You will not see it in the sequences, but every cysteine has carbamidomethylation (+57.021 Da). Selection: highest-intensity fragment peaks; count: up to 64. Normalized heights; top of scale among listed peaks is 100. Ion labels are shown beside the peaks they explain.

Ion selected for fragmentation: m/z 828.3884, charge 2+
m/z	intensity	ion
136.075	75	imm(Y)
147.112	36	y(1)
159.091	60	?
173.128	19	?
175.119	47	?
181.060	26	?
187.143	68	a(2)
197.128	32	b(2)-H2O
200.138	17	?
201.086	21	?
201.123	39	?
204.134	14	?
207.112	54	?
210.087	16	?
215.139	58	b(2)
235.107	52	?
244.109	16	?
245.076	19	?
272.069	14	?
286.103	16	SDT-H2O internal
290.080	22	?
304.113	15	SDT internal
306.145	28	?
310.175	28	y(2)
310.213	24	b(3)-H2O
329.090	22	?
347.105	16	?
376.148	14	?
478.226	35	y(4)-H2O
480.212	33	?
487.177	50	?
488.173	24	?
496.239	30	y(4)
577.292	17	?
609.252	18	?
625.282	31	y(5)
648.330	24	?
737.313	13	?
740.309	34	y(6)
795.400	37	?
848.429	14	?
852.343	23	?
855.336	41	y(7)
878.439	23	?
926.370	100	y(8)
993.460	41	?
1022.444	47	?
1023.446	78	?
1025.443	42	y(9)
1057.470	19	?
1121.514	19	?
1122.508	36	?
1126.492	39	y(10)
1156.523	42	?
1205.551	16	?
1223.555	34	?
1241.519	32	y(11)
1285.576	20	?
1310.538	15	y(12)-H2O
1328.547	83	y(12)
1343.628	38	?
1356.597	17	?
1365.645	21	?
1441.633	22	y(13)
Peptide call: LTISDTVADDEGEYK (99%)
Modified residues: none; Calculated mass: 1654.7574 Da; Precursor error: +2.9 ppm; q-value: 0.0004; Precursor neutral mass: 1654.762 Da

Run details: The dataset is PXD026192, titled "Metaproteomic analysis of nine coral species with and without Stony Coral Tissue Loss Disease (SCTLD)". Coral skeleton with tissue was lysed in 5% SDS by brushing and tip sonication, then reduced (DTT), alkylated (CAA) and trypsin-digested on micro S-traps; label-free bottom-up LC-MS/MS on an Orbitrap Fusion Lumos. Conditions of this sample: organism: Meandrina meandrites; material: coral nubbin (tissue with skeleton). Proteins were proteolysed with trypsin. Recorded on Orbitrap Fusion Lumos.